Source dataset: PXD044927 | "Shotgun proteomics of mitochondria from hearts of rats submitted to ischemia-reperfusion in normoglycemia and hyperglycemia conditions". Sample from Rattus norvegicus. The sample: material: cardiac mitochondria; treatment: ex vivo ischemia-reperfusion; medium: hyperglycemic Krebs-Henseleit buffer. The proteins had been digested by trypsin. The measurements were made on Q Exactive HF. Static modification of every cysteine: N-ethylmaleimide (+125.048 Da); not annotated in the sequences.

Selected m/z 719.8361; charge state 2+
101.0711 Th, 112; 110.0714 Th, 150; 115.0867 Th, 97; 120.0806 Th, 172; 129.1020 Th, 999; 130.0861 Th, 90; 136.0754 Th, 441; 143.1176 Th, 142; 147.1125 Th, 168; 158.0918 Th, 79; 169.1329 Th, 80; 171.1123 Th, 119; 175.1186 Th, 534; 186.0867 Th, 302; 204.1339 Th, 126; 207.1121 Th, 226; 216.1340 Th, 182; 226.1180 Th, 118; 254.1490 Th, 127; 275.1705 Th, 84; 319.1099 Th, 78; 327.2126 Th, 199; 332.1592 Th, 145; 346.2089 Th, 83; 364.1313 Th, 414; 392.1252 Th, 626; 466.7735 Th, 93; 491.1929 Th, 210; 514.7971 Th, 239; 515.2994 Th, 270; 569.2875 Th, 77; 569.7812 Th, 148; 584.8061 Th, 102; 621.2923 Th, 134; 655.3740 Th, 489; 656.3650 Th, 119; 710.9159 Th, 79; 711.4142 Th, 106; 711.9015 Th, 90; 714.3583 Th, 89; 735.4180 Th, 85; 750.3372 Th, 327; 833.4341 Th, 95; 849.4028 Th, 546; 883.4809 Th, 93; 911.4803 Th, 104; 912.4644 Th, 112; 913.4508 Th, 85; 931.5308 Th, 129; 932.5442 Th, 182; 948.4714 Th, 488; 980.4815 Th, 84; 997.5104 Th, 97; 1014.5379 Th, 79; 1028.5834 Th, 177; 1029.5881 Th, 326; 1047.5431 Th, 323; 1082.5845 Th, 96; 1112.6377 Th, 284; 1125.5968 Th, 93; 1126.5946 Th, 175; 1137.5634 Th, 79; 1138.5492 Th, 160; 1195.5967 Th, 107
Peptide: YCVVVENSTGSR
Assignment confidence: confident, 99%
Other possibilities: none
PTMs: only the fixed ones; Formula: C60H95N17O22S; Calculated monoisotopic mass: 1437.6558 Da; Mass error: +1.3 ppm; Cleavages seen: 6 of 11; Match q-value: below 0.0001; Observed mass: 1437.658 Da; Order not fixed by the main ion series: Y1-C2, N7-S11
Peak annotations:
392.1252	b2
849.4028	y8
175.1186	y1
948.4714	y9
136.0754	imm. Y
364.1313	a2
750.3372	y7
1047.5431	y10
491.1929	b3
621.2923	y6
158.0918	y1-NH3
Probable second peptide in the scan: DRPFPTPVSKPPVFLGKDR, charge 3, m/z 718.40; its peaks: b6 714.3583, y8 931.5308, b9 997.5104, y9 1028.5834, b10 1125.5968